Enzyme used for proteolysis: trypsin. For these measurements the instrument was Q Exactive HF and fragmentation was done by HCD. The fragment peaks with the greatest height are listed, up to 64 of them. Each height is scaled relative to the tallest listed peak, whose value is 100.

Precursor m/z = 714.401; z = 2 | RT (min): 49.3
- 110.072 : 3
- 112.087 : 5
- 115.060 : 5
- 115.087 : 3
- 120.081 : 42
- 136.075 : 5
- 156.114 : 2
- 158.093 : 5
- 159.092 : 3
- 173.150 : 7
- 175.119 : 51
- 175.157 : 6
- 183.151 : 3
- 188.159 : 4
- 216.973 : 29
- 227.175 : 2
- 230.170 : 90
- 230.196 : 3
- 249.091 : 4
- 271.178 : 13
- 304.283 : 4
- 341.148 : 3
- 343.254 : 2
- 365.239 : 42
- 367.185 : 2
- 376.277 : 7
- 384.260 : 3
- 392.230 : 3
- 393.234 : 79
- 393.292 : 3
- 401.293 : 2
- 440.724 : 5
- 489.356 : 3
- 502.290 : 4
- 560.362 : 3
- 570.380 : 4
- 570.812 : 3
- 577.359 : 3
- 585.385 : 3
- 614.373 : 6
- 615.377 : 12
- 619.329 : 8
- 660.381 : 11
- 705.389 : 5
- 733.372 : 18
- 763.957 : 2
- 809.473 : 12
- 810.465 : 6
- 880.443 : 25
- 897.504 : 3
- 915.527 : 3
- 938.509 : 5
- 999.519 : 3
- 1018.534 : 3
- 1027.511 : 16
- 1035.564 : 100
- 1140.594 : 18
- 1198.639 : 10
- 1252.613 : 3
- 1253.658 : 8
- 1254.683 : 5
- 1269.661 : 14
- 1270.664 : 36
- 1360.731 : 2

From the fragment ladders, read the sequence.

The precursor has m/z 714.401 and charge 2+, which gives a neutral mass of 1426.787 Da.

We read the y series from the C-terminus, starting from water plus a proton (19.018):
y1 175.119: +156.101 = R
y 809.473: +634.354 = unidentified residues
y 938.509: +129.036 = E
y 1035.564: +97.055 = P
Going from the last y ion to the whole peptide (MH+): 392.23 = Y with the terminal +229.16

b ladder, starting at 1.007 for a proton, read from the N-terminus:
b1 393.234: +392.227 = Y with the terminal +229.16
b3 619.329: +226.095 = a gap (could be E + P, in either order)
b4 733.372: +114.043 = N
b5 880.443: +147.071 = F
b6 1027.511: +147.068 = F
b7 1140.594: +113.083 = L/I
Remaining mass between the last b ion and MH+ - H2O: 269.19 = a gap (could be L/I + R, in either order)

The complement of y 175.119 lies 113.09 from b 1140.594: L/I

Matched peptide: (+229.16)-YPENFFLLR. Calculated mass: 1426.781 Da. The steps do not tell L from I, so the letters chosen there are not shown by the ladders.

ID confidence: very high
Annotated peaks: R-NH3 immonium = 112.087 | F immonium = 120.081 | Y immonium = 136.075 | y1-NH3 = 158.093 | y1 = 175.119 | internal-LL = 227.175 | intact tag = 230.170 | y2-NH3 = 271.178 | internal-PEN = 341.148 | a1 = 365.239 | y3-NH3 = 384.260 | b1 = 393.234 | b3 = 619.329 | precursor-H2O 2+ = 705.389 | b4 = 733.372 | y6 = 809.473 | b5 = 880.443 | y7 = 938.509 | a6 = 999.519 | y8-NH3 = 1018.534 | b6 = 1027.511 | y8 = 1035.564 | b7 = 1140.594